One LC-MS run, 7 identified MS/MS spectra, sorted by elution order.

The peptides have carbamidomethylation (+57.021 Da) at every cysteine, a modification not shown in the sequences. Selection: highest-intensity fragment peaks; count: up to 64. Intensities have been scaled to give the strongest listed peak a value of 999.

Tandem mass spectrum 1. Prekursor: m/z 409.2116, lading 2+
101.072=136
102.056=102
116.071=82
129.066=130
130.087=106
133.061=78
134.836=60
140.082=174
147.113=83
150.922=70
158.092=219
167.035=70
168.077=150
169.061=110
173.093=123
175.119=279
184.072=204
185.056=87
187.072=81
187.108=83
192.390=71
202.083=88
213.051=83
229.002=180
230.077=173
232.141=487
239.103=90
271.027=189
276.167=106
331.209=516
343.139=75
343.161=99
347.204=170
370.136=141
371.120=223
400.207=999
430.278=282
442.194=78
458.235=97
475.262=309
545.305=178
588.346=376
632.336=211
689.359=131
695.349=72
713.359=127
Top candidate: NDLQATR 99%
Annotated peaks:
immonium Q	101.072
y1-NH3	158.092
y1	175.119
a2	202.083
b2-NH3	213.051
b2	230.077
y2	276.167
b3	343.161
y3	347.204
p-H2O++	400.207
y4-NH3	458.235
y4	475.262
y5	588.346

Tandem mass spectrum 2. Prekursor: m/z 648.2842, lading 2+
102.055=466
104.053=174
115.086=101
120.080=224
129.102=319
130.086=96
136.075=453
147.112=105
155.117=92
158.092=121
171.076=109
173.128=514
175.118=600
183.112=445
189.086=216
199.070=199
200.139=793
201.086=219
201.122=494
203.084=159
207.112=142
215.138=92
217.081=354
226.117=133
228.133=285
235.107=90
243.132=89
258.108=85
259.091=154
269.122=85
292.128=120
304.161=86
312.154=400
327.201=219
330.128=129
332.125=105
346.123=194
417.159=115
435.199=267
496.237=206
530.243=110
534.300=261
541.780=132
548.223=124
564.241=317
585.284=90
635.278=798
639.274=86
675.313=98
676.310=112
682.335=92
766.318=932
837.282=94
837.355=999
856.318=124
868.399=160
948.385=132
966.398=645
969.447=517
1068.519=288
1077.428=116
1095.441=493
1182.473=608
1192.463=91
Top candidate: LSEEAMAEMER 99%
Annotated peaks:
immonium E	102.055
immonium M	104.053
y1-NH3	158.092
a2	173.128
y1	175.118
b2-H2O	183.112
internal-SE-CO	189.086
internal-SE-H2O	199.070
internal-EA	201.086
b2	201.122
internal-AM	203.084
internal-SE	217.081
internal-EE	259.091
y2	304.161
b3-H2O	312.154
internal-EEA	330.128
internal-EAM	332.125
internal-SEE	346.123
internal-SEEA	417.159
y3	435.199
b5	530.243
y9++	548.223
y4	564.241
y5	635.278
p-H2O++	639.274
y6	766.318
y7	837.355
y8-H2O	948.385
y8	966.398
y9-H2O	1077.428
y9	1095.441
y10	1182.473

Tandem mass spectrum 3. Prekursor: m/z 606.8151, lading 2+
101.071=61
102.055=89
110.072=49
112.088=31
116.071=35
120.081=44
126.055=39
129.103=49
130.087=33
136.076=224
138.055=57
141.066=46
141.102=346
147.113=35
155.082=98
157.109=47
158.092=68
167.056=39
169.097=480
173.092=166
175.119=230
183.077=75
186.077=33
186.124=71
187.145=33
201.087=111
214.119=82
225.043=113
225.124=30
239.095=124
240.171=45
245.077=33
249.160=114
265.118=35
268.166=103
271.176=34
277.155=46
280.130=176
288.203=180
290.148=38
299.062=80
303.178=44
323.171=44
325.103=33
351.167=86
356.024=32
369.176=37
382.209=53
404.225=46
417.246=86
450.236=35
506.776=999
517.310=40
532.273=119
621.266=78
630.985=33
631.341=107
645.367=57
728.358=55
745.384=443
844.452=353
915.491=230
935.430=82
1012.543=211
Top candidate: EAPAVNVDELR 99%
Annotated peaks:
a1	102.055
immonium R-NH3	112.088
internal-AP-CO	141.102
y1-H2O	157.109
y1-NH3	158.092
internal-AP	169.097
a2	173.092
y1	175.119
b2-H2O	183.077
internal-VN-CO	186.124
b2	201.087
internal-VN	214.119
internal-DE	245.077
internal-PAV	268.166
y2-NH3	271.176
b3-H2O	280.130
y2	288.203
b4-H2O	351.167
b4	369.176
internal-PAVN	382.209
y3	417.246
b5-H2O	450.236
y9++	506.776
y4	532.273
y5	631.341
y6-NH3	728.358
y6	745.384
y7	844.452
y8	915.491
y9	1012.543

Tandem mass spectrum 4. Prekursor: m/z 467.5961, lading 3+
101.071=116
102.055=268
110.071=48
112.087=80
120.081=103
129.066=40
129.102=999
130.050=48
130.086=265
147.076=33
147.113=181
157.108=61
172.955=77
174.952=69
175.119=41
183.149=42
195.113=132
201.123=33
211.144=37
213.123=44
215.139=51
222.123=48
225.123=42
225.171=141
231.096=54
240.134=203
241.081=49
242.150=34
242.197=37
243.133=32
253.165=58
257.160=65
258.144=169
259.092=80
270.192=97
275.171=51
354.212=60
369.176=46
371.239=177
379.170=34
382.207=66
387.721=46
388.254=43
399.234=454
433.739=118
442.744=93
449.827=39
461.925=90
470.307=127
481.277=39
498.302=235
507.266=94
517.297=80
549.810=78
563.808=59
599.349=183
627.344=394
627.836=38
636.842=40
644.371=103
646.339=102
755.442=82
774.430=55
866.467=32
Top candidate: RLEVEKEELQK 99%
Annotated peaks:
immonium Q	101.071
immonium E	102.055
immonium R-NH3	112.087
y1-H2O	129.102
y1-NH3	130.086
y1	147.113
internal-LE-CO	215.139
internal-LE-H2O	225.123
internal-EE-CO	231.096
internal-EE-H2O	241.081
internal-LQ	242.150
a2	242.197
internal-LE	243.133
b2-NH3	253.165
y2-H2O	257.160
y2-NH3	258.144
internal-EE	259.092
b2	270.192
y2	275.171
a3	371.239
b3-NH3	382.207
y6++	387.721
y3	388.254
b3	399.234
b7-H2O++	433.739
b7++	442.744
p-NH3+++	461.925
a4	470.307
b4-NH3	481.277
b4	498.302
b8++	507.266
y4	517.297
b9++	563.808
a5	599.349
b5	627.344
b10++	627.836
y5	646.339
b6	755.442
y6	774.430
b7-H2O	866.467

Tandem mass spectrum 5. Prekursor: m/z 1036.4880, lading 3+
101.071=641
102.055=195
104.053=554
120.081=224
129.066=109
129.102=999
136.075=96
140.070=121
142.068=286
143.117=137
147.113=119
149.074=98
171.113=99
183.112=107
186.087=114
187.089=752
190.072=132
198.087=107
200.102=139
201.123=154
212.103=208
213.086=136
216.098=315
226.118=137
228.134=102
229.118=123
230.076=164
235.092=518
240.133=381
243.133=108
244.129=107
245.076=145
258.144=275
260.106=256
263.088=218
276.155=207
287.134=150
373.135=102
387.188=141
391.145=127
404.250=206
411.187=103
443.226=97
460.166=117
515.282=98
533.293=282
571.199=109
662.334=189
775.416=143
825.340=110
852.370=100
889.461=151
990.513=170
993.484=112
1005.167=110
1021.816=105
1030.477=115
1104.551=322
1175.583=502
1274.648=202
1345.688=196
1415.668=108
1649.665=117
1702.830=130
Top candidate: MMQTENDLDKAQEDLAVANTNLEEKEK 99%
Annotated peaks:
immonium Q	101.071
immonium E	102.055
immonium M	104.053
y1-H2O	129.102
y1	147.113
a2	235.092
b2-H2O	245.076
y2-H2O	258.144
b2	263.088
y2	276.155
internal-ANT	287.134
b3-H2O	373.135
internal-EEK	387.188
b3	391.145
y3	404.250
internal-DKAQ	443.226
internal-TEND	460.166
y4-H2O	515.282
y4	533.293
y5	662.334
y6	775.416
b14++	825.340
y7	889.461
y8	990.513
p-H2O+++	1030.477
y9	1104.551
y10	1175.583
y11	1274.648
y12	1345.688
b14	1649.665
y15	1702.830

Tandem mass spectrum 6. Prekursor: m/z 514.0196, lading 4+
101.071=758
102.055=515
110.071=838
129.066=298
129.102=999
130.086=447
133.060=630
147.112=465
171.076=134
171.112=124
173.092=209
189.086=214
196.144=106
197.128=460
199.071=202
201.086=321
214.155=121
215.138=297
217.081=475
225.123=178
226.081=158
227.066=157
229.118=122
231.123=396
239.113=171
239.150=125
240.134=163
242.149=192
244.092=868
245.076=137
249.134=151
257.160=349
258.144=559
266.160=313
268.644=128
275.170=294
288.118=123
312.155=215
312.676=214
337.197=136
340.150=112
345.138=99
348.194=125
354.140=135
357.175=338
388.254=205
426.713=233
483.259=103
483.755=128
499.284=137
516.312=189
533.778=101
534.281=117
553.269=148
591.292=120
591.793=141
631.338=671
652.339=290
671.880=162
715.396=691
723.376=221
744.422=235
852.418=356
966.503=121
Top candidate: KHTDAVAELTDQLDQIQK 99%
Annotated peaks:
immonium Q	101.071
immonium E	102.055
immonium H	110.071
y1-H2O	129.102
y1-NH3	130.086
y1	147.112
internal-AVA	242.149
b2-NH3	249.134
y2-H2O	257.160
y2-NH3	258.144
b2	266.160
y2	275.170
internal-TDA	288.118
internal-TDQ	345.138
internal-HTD	354.140
internal-DQL	357.175
y3	388.254
b8++	426.713
b9++	483.259
y4-NH3	499.284
y4	516.312
b10++	533.778
b10++ isotope	534.281
b5	553.269
b11++	591.292
b11++ isotope	591.793
y5	631.338
b6	652.339
b7	723.376
y6	744.422
b8	852.418

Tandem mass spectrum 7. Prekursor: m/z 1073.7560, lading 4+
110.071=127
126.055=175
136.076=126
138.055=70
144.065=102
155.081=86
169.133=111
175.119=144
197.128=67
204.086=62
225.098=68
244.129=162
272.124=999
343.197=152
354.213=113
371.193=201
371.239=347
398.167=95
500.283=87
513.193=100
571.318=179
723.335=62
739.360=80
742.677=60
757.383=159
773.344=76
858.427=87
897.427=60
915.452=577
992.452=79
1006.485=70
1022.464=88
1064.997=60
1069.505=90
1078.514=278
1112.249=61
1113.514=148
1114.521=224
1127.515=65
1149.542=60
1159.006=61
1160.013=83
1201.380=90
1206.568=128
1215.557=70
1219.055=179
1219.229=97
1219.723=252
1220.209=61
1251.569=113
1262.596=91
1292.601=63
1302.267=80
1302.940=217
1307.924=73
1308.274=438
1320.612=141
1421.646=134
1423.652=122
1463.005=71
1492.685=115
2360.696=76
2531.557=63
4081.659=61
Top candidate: GDVVPEGNDLIIHSADHSHAGEYICIATNQYGTGEAEPVR 90%
Annotated peaks:
immonium H	110.071
immonium Y	136.076
internal-VP-CO	169.133
y1	175.119
internal-VP	197.128
internal-HS	225.098
a3	244.129
b3	272.124
a4	343.197
y3-NH3	354.213
b4	371.193
y3	371.239
internal-PEGN	398.167
y4	500.283
internal-PEGND	513.193
y5	571.318
y7	757.383
y8	858.427
y9	915.452
p-NH3++++	1069.505
y10	1078.514
y20++	1114.521
y11	1206.568
b37+++	1307.924
y12	1320.612
y26++	1423.652
y14	1492.685

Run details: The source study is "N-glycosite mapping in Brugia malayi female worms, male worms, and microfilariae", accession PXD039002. Organism(s): Brugia malayi. The study maps N-linked glycosylation sites across the proteome of the filarial parasite Brugia malayi at three host stages: adult female worms, adult male worms and microfilariae. Tryptic peptides were deglycosylated with PNGase F in 18O water, either without enrichment (total) or after Fbs1-GYR enrichment of N-glycopeptides. Each stage sample was a pooled lysate analysed in technical triplicate. The sample: material: whole worms; time: adult male; treatment: PNGase F deglycosylation in 18O water; extract: total tryptic peptides (no enrichment). Cleaved with trypsin. Spectrometer: Q Exactive.